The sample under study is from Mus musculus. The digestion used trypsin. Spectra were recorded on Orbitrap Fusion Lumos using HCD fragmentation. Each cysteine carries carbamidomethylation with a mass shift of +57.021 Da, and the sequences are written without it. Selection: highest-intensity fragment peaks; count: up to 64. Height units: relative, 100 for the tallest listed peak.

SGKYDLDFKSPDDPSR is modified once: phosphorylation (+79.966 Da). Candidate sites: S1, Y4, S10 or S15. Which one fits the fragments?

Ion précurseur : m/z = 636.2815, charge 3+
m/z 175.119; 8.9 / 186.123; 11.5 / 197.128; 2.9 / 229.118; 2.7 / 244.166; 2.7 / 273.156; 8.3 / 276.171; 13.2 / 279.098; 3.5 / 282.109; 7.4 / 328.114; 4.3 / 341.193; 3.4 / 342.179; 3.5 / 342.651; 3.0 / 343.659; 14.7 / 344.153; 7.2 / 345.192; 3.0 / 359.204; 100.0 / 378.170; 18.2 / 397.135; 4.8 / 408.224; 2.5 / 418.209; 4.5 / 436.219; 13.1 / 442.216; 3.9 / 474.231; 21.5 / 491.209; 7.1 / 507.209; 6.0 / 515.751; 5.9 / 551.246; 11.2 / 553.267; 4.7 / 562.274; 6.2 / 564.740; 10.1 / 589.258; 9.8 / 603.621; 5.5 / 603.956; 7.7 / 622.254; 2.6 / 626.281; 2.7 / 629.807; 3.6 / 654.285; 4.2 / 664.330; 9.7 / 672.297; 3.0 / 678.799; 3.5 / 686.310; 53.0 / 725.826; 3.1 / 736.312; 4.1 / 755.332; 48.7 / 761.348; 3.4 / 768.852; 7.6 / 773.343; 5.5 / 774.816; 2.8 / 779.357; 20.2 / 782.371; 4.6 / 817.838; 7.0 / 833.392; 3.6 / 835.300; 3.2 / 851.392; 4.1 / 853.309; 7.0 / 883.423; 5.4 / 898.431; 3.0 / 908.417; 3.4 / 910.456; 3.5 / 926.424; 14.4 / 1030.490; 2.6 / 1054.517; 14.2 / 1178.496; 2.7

S10 accounts for y_3 at 359.204, y_4 at 474.231 and y_6 at 686.310, which S15 cannot do. The ions b_7 at 779.357, b_8 at 926.424 and b_9 at 1054.517 fit S10 and not Y4. Looking at b_7 at 779.357, b_8 at 926.424 and b_9 at 1054.517, the match is with S10, not with S1. So it is S10: SGKYDLDFKS(+79.97)PDDPSR.

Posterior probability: 99%
Fragment matches: 175.119 y_1, 186.123 int. GK, 229.118 int. DL, 273.156 b_3, 276.171 int. FK, 279.098 int. YD, 328.114 int. PDD, 341.193 y_3-H2O, 342.179 y_3-NH3, 343.659 y_6²⁺, 359.204 y_3, 378.170 y_7-H3PO4²⁺, 408.224 a_4, 418.209 b_4-H2O, 436.219 b_4, 442.216 y_8-H3PO4²⁺, 474.231 y_4, 491.209 y_8²⁺, 507.209 int. YDLD, 515.751 y_9-H3PO4²⁺, 551.246 b_5, 562.274 b_10-H3PO4²⁺, 564.740 y_9²⁺, 589.258 y_5, 603.621 precursor-H3PO4³⁺, 603.956 precursor-H3PO4³⁺ 13C, 622.254 y_10²⁺, 629.807 y_11-H3PO4²⁺, 664.330 b_6, 678.799 y_11²⁺, 686.310 y_6, 725.826 b_13-H3PO4²⁺, 736.312 y_12²⁺, 755.332 y_7-H3PO4, 761.348 b_7-H2O, 768.852 y_13-H3PO4²⁺, 774.816 b_13²⁺, 779.357 b_7, 817.838 y_13²⁺, 835.300 y_7-H2O, 853.309 y_7, 883.423 y_8-H3PO4, 898.431 a_8, 908.417 b_8-H2O, 926.424 b_8, 1030.490 y_9-H3PO4, 1054.517 b_9